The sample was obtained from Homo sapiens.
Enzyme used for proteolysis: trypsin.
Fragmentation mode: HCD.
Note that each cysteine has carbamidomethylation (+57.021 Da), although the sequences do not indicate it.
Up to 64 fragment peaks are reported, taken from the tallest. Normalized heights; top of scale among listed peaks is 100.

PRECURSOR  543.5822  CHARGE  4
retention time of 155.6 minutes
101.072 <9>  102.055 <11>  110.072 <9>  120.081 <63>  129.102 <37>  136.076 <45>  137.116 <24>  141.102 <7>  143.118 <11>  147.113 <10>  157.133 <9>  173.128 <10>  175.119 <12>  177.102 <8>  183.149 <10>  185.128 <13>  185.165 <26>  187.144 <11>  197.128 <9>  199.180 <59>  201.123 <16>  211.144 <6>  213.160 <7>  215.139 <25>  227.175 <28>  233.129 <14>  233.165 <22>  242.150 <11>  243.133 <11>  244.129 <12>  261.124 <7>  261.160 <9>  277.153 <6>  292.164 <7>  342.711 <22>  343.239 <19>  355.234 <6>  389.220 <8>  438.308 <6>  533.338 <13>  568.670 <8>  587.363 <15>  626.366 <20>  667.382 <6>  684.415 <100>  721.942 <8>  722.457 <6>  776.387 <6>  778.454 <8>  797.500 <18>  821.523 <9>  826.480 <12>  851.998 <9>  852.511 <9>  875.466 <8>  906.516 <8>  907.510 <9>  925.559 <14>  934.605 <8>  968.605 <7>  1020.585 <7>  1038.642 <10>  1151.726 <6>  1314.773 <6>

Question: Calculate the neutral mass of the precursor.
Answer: Evaluating 4 × (m/z − 1.00728) gives 2170.300 Da.

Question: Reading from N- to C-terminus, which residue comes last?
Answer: Arginine, i.e. R.

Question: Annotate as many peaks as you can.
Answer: 175.119 (y1), 587.363 (y5), 684.415 (y6), 342.711 (y6++), 797.500 (y7), 925.559 (y8), 1038.642 (y9), 1151.726 (y10), 721.942 (y12++), 851.998 (y14++), 227.175 (b2), 1020.585 (b8), 667.382 (y6-NH3), 199.180 (a2), 355.234 (internal LLQ), 389.220 (internal PYK), 778.454 (internal PYKYLL), 101.072 (Q immonium), 102.055 (E immonium), 136.076 (Y immonium)

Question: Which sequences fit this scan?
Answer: {"ILLEPYKYLLQLPGKQVR": "very high, 99%"}

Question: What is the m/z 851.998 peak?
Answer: The ion observed at m/z 851.998 is y14++. It represents the last 14 residues (PYKYLLQLPGKQVR), charge 2+.

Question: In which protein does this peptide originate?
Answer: Geranylgeranyl pyrophosphate synthase (GGPS1, O95749), residues 11 to 28.

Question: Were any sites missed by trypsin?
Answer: Total missed: 2 (after K7 and K15).

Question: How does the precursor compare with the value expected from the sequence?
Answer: A theoretical m/z of 543.5792 puts the error at +5.5 ppm.